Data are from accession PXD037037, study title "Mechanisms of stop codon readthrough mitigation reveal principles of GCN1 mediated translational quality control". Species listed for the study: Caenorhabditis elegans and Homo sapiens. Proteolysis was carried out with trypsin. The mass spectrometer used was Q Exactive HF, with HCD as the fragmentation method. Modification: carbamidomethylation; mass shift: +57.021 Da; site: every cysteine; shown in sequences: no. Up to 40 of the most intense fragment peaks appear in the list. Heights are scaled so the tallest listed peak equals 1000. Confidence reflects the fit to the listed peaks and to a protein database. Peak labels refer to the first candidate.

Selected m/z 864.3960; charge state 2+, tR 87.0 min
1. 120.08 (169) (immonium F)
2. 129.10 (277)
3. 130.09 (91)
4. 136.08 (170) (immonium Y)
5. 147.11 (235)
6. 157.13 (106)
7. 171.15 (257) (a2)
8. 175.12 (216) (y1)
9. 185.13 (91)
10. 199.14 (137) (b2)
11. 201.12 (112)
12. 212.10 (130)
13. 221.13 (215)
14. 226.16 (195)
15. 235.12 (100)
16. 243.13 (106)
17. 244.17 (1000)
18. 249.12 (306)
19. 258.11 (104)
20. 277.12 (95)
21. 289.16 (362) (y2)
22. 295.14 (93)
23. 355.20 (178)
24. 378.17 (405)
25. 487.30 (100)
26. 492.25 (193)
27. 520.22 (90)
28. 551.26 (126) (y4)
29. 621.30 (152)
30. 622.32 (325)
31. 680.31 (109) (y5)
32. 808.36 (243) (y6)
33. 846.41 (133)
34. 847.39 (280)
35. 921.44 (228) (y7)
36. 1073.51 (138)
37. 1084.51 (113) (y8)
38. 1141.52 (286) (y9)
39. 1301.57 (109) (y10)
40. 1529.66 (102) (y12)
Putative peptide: VVNNCGYIQEFDNR, probability 99%
Modified residues: only the fixed ones
Formula: C73H110N22O25S
Monoisotopic mass: 1726.7733 Da
Intensity explained: 33%
Bond coverage: 10 of 13
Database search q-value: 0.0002
Species: Caenorhabditis elegans
Observed mass: 1726.777 Da